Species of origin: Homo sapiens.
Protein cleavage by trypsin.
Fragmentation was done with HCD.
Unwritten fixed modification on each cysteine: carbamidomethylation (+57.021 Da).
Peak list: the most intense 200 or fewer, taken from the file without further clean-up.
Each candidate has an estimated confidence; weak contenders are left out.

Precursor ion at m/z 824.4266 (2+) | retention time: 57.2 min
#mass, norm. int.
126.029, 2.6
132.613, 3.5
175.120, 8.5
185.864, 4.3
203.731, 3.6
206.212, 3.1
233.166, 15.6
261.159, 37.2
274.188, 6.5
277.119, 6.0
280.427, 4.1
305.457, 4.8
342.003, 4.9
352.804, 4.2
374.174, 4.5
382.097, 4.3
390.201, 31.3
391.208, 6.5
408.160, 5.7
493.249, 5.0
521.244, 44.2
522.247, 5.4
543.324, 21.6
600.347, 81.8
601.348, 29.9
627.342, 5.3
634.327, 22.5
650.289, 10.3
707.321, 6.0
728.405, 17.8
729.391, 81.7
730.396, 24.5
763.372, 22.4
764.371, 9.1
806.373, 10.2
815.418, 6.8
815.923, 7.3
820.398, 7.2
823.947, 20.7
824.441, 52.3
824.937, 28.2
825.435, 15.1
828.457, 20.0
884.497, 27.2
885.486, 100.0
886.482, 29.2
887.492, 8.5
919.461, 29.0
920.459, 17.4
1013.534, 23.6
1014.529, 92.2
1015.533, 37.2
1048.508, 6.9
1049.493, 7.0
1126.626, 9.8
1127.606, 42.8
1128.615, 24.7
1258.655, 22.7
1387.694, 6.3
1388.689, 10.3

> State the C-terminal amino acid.
Residue: arginine (R).

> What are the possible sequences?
{"IFEMLEGVQ(+0.98)GPTAVR": 0.99}

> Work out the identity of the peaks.
y1 at 175.120; y2 at 274.188; y5 at 543.324; y6 at 600.347; y7 at 729.391; y8 at 828.457; y9 at 885.486; y10 at 1014.529; y11 at 1127.606; y12 at 1258.655; y13 at 1387.694; b2 at 261.159; b3 at 390.201; b4 at 521.244; b5 at 634.327; b6 at 763.372; b7 at 820.398; b8 at 919.461; b9 at 1048.508; a2 at 233.166; a4 at 493.249; precursor-H2O(2+) at 815.418; int FE at 277.119; int EML at 374.174; int FEM at 408.160; b3+i at 391.208; b4+i at 522.247; y6+i at 601.348; y7+i at 730.396; b6+i at 764.371; precursor-H2O(2+)+i at 815.923; y9+i at 886.482; y9+2i at 887.492; b8+i at 920.459; y10+i at 1015.533; y11+i at 1128.615; y13+i at 1388.689

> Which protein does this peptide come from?
Cancer/testis antigen family 45 member A1 (CT45A1, Q5HYN5), residues 144 to 158; it is shared, with other genes numbering 8.